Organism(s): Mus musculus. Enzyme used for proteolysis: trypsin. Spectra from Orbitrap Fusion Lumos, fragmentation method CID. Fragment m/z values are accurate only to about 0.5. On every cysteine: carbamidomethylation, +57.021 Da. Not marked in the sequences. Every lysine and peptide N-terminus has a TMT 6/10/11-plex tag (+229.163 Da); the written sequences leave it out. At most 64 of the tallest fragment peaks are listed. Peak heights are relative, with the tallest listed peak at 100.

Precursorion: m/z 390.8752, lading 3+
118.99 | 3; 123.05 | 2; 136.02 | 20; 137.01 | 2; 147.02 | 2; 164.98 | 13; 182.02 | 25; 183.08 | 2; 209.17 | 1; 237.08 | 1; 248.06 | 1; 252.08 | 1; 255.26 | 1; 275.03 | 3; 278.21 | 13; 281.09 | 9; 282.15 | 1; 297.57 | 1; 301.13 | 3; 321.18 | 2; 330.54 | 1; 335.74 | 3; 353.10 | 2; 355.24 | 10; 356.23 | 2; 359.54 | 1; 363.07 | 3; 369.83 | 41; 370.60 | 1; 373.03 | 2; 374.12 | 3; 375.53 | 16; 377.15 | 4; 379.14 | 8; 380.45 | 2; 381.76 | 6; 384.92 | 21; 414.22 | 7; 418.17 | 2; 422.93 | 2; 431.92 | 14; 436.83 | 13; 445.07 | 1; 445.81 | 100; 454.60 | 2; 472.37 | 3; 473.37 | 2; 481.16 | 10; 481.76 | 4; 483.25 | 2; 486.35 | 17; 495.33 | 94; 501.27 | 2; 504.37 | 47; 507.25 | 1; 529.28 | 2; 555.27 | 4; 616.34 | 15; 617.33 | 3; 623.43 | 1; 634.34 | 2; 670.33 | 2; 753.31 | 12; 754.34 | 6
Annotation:
y1 +Y: 182.02
y2 +V: 281.09
y3 +H: 418.17
y4 +H: 555.27
y4²⁺: 278.21
y5²⁺ +D: 335.74
y6²⁺ +S: 379.14
b1 +A: 301.13
b2 +L: 414.22
b4 +SD: 616.34
b5 +H: 753.31
b5²⁺: 377.15
b6²⁺ +H: 445.81
b7²⁺ +V: 495.33
y1-NH3: 164.98
b3-H2O: 483.25
b6-H2O²⁺: 436.83
b7-H2O²⁺: 486.35
prec-H2O³⁺: 384.92
Y immonium: 136.02
b4 iso1: 617.33
b5 iso1: 754.34
Proposed peptide: ALSDHHVY - almost certain
Molecular formula: C50[13C]4H80N13[15N]O15
Calculated monoisotopic mass: 1169.6032 Da
Error: +0.5 ppm
Bonds covered: 7 of 7
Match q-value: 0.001
Termini: one end was not made by the enzyme